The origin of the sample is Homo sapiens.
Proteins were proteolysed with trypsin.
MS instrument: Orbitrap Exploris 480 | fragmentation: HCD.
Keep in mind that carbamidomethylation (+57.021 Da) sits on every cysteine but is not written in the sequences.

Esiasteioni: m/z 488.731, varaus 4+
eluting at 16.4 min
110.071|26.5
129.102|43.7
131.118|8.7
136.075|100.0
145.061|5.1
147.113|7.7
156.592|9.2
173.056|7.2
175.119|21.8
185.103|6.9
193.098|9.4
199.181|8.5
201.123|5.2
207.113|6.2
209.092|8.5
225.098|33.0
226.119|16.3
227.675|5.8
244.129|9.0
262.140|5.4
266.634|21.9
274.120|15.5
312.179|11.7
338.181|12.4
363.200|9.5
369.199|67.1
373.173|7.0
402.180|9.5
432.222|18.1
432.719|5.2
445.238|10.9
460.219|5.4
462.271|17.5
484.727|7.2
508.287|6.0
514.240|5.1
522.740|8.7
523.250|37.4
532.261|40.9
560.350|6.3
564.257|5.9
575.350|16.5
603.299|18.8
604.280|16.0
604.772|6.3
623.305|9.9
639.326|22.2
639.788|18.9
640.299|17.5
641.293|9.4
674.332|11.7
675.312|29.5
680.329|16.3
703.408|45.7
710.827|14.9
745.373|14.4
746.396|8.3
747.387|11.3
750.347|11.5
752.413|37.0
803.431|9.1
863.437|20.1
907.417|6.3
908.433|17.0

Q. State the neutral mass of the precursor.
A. 1950.895 Da, obtained as 4 × (m/z − 1.00728).

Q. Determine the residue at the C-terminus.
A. R, arginine.

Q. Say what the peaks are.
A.
mz,ion
175.119,y1
312.179,y2
156.592,y2++
369.199,y3
185.103,y3++
532.261,y4
266.634,y4++
603.299,y5
674.332,y6
745.373,y7
908.433,y8
523.250,y9++
623.305,y11++
680.329,y12++
244.129,b2
373.173,b3
907.417,b8
522.740,b9++
639.788,b11++
675.312,b12++
710.827,b13++
226.119,b2-H2O
201.123,internal SI
338.181,internal SIH
110.071,immonium H
136.075,immonium Y

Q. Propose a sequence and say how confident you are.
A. DKEGYNSIHYAAAYGHR (very high, 98%)

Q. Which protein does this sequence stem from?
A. Serine/threonine-protein phosphatase 6 regulatory ankyrin repeat subunit B (ANKRD44, Q8N8A2), residues 529 to 545.

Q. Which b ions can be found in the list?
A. b2, b3, b8, b9, b11, b12 and b13.